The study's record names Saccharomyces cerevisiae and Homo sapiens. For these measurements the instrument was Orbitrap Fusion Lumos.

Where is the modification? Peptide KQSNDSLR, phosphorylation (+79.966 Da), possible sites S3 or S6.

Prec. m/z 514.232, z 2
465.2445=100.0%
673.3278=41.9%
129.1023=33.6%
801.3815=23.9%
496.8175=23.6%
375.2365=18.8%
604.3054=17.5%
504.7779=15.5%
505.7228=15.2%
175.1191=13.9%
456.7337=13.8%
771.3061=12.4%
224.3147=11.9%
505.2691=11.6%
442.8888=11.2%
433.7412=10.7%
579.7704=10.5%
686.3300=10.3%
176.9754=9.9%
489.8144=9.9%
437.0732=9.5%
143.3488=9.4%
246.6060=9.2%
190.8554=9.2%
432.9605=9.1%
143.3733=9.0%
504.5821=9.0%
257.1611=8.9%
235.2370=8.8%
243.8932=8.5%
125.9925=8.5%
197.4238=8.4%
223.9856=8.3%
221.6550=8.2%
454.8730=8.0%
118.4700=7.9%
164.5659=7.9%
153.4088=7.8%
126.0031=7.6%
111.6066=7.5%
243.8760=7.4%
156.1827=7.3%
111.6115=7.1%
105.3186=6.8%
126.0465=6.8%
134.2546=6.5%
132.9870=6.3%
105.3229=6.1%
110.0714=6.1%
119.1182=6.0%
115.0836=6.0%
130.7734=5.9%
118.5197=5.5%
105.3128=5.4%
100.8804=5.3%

The site is S3, that is, KQS[+79.9663]NDSLR. ion(s): y(3) at 375.2365 and y(5) at 604.3054 | fits: S3 | does not fit: S6.

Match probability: 0.98
Annotated peaks:
y(1): 175.12
b(2): 257.16
y(3): 375.24
prec-H3PO4 2+: 465.24
prec-NH3 2+: 505.72
y(5): 604.31
y(6)-H3PO4: 673.33
y(6): 771.31
y(7)-H3PO4: 801.38